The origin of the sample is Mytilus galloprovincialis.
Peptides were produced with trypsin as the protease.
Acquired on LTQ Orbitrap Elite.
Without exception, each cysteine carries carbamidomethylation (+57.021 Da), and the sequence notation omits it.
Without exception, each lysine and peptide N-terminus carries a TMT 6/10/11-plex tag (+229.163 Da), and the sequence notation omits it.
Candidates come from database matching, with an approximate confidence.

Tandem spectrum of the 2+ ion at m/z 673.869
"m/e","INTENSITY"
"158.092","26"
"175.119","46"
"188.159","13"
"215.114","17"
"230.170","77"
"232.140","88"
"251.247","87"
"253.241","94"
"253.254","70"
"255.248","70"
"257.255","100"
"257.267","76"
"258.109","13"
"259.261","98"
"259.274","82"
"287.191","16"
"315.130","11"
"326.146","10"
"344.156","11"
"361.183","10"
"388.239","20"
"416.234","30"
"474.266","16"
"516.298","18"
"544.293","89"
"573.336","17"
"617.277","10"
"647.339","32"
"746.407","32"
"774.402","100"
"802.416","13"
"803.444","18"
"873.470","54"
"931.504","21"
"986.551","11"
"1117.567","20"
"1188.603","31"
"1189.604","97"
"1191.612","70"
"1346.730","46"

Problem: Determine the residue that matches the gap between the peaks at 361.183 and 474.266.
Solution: The residue matching the gap of 113.083 is leucine or isoleucine (L/I), residue mass 113.084.

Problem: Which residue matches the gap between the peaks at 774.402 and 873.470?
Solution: Taking the difference yields 99.068, in agreement with valine (V), residue mass 99.068.

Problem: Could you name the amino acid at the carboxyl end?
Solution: R (arginine).

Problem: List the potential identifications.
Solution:
1. GEQMVVIEGR - 99%

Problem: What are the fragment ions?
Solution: 175.12 y1; 232.14 y2; 361.18 y3; 474.27 y4; 573.34 y5; 803.44 y7; 931.50 y8; 287.19 b1; 416.23 b2; 544.29 b3; 774.40 b5; 873.47 b6; 986.55 b7; 158.09 y1-NH3; 215.11 y2-NH3; 344.16 y3-NH3; 388.24 a2; 516.30 a3; 746.41 a5; 1346.73 precursor; 230.17 whole tag

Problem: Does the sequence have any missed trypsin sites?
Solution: Missed cleavages: none.

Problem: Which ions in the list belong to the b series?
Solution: b1, b2, b3, b5, b6 and b7.